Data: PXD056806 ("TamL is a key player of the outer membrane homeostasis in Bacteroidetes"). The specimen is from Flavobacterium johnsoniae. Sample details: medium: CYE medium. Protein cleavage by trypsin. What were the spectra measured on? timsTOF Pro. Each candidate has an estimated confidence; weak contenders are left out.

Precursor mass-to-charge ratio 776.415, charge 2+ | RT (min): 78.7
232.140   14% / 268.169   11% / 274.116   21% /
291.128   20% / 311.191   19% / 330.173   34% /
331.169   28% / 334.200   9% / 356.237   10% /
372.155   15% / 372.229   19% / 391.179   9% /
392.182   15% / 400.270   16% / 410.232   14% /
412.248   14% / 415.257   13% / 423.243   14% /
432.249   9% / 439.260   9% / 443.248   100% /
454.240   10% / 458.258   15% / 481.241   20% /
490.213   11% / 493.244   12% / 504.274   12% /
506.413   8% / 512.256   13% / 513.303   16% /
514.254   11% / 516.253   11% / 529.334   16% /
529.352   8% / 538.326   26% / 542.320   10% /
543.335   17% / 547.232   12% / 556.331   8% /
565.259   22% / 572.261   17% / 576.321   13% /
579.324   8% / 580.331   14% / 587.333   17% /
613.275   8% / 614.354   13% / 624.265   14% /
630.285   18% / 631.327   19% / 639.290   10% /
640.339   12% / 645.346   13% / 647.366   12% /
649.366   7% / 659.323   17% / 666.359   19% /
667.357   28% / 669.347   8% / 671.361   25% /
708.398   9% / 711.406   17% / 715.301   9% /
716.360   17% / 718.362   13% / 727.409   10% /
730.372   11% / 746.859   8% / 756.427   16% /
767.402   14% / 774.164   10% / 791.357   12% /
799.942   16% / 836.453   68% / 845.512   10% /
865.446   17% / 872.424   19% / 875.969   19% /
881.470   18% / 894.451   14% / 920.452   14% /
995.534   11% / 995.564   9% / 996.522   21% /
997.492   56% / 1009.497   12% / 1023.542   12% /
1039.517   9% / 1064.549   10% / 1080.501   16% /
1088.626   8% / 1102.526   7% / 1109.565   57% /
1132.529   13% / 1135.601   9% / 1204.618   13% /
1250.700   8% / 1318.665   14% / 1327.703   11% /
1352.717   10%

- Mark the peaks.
  232.140  y2
432.249  y4
443.248  b4
538.326  b5-H2O
556.331  b5
579.324  y5
666.359  y6
667.357  y12-H2O 2+
716.360  b6
767.402  precursor-H2O 2+
836.453  y8
1109.565  y10

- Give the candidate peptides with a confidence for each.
  TVELLC[+57.0215]GLSFVTGR
Confidence: 0.99